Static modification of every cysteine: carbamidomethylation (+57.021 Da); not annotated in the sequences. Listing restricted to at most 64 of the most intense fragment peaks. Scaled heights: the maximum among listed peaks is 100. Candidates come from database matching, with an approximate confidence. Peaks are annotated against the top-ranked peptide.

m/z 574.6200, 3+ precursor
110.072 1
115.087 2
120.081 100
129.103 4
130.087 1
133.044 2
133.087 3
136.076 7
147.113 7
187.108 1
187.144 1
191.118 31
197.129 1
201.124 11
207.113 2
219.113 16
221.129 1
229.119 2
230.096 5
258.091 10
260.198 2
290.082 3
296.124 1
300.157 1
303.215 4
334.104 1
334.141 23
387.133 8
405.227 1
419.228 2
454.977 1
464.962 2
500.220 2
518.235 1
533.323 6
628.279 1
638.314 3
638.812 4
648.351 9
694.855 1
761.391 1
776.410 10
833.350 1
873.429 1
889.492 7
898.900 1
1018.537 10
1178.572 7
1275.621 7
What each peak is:
- 147.113: y1
- 303.215: y2
- 533.323: y4
- 648.351: y5
- 776.410: y6
- 889.492: y7
- 1018.537: y8
- 1178.572: y9
- 1275.621: y10
- 638.314: y10²⁺
- 694.855: y11²⁺
- 219.113: b2
- 334.141: b3
- 833.350: b7
- 129.103: y1-H2O
- 130.087: y1-NH3
- 191.118: a2
- 201.124: DL-CO internal
- 229.119: DL internal
- 230.096: PC-CO internal
- 258.091: PC internal
- 290.082: CE internal
- 300.157: ADL internal
- 387.133: PCE internal
- 500.220: LPCE internal
- 628.279: PCELQ internal
- 120.081: immonium F
- 133.044: immonium C(cam)
- 638.812: y10²⁺ M+1
Peptide call: FADLPCELQDMVRK
Est. probability: 99%
Mods: only the fixed ones
Formula: C74H120N20O23S2
Precursor mass error: +6.1 ppm
Matched intensity: 89%
Bond coverage: 11 of 13
From protein: Tight junction-associated protein 1 (TJAP1, Q5JTD0)
Protein's organism: Homo sapiens
Observed mass: 1720.838 Da

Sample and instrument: Taxon: Homo sapiens. Experimental condition: strain: HEK293T; material: cells; method: Q Exactive, data-dependent MS/MS. Protein digestion was performed with trypsin. Dissociation method: HCD.